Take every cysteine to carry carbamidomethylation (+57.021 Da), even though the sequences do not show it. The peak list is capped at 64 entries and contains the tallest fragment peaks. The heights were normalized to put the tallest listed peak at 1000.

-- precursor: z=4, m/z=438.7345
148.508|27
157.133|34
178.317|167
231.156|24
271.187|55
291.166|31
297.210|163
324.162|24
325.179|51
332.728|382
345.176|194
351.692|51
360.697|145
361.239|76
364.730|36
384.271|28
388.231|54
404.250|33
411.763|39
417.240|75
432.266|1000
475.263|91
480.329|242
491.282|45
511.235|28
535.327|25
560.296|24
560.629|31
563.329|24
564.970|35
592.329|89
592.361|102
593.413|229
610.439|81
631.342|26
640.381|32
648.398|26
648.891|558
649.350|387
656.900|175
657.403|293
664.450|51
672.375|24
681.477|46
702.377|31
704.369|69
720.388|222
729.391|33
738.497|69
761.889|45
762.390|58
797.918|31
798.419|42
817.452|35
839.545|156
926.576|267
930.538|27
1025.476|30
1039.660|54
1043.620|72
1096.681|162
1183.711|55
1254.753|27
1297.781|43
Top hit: GREVIRDILDGTDHR (probable)
Theoretical neutral mass: 1750.9074 Da
Bonds covered: 6 of 14
Order not fixed by the main ion series: E3-R6, D7-L9, D10-D13
Marked peaks: {"231.156": "c2", "364.730": "c6++", "535.327": "c9++", "560.296": "z14+++", "560.629": "z14+++ iso1", "729.391": "c13++", "761.889": "z13++", "762.390": "z13++ iso1", "797.918": "c14++", "798.419": "c14++ iso1", "1025.476": "z9"}
Apparently also in the isolation window: RPLIIAGTSLGSK/3 at m/z 438.27, with y3 291.166, y4 404.250, b4 480.329, y5 491.282, y6 592.329, b5 593.413, y7 649.350, b6 664.450, y8 720.388

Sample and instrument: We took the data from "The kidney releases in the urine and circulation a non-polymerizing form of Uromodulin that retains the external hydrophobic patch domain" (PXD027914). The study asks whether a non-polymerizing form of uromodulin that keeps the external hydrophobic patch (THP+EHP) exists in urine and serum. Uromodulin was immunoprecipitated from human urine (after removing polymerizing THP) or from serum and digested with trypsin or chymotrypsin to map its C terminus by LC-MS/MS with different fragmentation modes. Immunoprecipitation with anti-THP+EHP antibody; urea denaturation, TCEP reduction, chloroacetamide alkylation, PNGase F deglycosylation, trypsin/LysC or chymotrypsin digestion, C18 cleanup; Orbitrap Fusion Lumos (CID or EThcD) or Exploris 480 with FAIMS. Experimental condition: organism: Homo sapiens; method: Orbitrap Fusion Lumos, trypsin digest, EThcD. Digest: trypsin. The fragmentation method was EThcD.